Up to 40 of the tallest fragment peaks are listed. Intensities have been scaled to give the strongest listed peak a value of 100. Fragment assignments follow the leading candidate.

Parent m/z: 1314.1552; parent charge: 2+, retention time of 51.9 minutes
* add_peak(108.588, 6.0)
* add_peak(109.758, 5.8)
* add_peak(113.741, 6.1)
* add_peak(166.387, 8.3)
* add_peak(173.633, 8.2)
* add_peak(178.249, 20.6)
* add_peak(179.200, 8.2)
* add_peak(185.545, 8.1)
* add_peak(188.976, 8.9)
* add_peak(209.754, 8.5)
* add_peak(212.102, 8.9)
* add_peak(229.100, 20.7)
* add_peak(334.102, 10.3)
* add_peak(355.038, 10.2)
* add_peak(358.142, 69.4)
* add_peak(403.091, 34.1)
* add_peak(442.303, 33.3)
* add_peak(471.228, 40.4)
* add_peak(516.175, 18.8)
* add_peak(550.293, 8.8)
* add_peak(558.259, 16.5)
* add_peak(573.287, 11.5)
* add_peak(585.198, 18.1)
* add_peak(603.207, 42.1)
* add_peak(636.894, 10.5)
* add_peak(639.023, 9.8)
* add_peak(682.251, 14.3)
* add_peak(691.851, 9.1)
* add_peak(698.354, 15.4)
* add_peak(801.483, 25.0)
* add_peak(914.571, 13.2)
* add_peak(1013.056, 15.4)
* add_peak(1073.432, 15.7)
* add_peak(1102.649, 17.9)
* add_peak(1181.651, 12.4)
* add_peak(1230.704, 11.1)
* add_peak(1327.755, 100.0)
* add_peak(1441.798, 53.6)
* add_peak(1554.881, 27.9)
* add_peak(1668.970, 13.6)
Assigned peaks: y4+ (442.303); y8+ (801.483); y9+ +I (914.571); y11+ +ST (1102.649); y12+ +Q (1230.704); y13+ +P (1327.755); y14+ +N (1441.798); y15+ +I (1554.881); y19++ (1013.056); b4+ (403.091); b5+ +L (516.175); b6+ +S (603.207); b10+ (1073.432); b6-H2O+ (585.198); b7-H2O+ (682.251); int. NP (212.102); int. PM (229.100); int. PME (358.142); int. PMEL (471.228); int. PMELIN (698.354)
Candidate sequences: {"C(pyrocam)GSDLSPMELINPQSTISGSKPVVK": "35%"}

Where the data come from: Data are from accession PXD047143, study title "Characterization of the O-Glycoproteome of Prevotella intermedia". The sample under study is from Prevotella intermedia ATCC 25611 = DSM 20706. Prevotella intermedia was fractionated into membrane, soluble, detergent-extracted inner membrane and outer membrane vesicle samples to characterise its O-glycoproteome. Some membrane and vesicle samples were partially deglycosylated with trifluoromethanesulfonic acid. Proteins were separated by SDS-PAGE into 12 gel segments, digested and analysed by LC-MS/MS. Digest: trypsin. Tandem mass spectra were obtained on Orbitrap Fusion Lumos.